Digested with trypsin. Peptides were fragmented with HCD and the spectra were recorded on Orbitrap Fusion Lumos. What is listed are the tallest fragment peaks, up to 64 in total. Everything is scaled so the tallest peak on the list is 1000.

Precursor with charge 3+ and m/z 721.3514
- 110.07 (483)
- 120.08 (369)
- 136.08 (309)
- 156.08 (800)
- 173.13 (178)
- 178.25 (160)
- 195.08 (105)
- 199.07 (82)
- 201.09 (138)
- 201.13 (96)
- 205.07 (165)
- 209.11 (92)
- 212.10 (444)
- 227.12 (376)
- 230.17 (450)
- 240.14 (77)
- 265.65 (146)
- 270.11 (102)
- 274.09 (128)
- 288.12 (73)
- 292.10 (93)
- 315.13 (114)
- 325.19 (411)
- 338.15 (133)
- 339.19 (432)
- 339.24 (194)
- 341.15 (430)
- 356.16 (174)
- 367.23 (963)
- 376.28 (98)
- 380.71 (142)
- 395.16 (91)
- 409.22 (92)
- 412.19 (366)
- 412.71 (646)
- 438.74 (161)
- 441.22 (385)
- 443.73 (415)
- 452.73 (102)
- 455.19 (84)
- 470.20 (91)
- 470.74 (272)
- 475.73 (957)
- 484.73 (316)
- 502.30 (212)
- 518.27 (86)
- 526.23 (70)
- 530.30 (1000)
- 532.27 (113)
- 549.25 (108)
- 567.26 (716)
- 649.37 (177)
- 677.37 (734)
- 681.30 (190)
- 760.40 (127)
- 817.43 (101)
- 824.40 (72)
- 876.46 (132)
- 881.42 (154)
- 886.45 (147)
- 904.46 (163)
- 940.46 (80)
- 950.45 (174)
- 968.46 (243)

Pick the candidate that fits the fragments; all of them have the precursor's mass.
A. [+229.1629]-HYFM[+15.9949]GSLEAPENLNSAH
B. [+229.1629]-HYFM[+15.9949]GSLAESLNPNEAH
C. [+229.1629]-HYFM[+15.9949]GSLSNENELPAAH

B, sequence [+229.1629]-HYFM[+15.9949]GSLAESLNPNEAH. Ion types: b and y; matched: 13 for A, 17 for B and 13 for C.

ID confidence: 99%
Assigned peaks:
- b2, 530.30
- b1, 367.23
- b6-H2O^2, 475.73
- y1, 156.08
- b3, 677.37
- y5, 567.26
- b4^2, 412.71
- imm. H, 110.07
- intact tag, 230.17
- internal-NP, 212.10
- b3^2, 339.19
- internal-PNE, 341.15
- internal-LNP, 325.19
- b5^2, 441.22
- y2, 227.12
- imm. F, 120.08
- internal-PNEA, 412.19
- b6^2, 484.73
- imm. Y, 136.08
- b6, 968.46
- a2, 502.30
- a1, 339.24
- y6, 681.30
- internal-SL-CO, 173.13
- a3, 649.37
- y3, 356.16
- b6-H2O, 950.45
- internal-M[+15.9949]G, 205.07
- b6-CH4SO, 904.46
- b5, 881.42
- b2^2, 265.65
- internal-AE, 201.09
- y3-H2O, 338.15
- internal-M[+15.9949]GS-H2O, 274.09
- b4-CH4SO, 760.40
- internal-NEA, 315.13
- b7-H2O^2, 532.27
- y5-H2O, 549.25
- internal-AES-H2O, 270.11
- b5-CH4SO, 817.43
- internal-SL, 201.13
- internal-M[+15.9949]GS, 292.10
- y2-H2O, 209.11
- y4, 470.20
- internal-NPNE, 455.19
- a6, 940.46
- internal-AES, 288.12
- b4, 824.40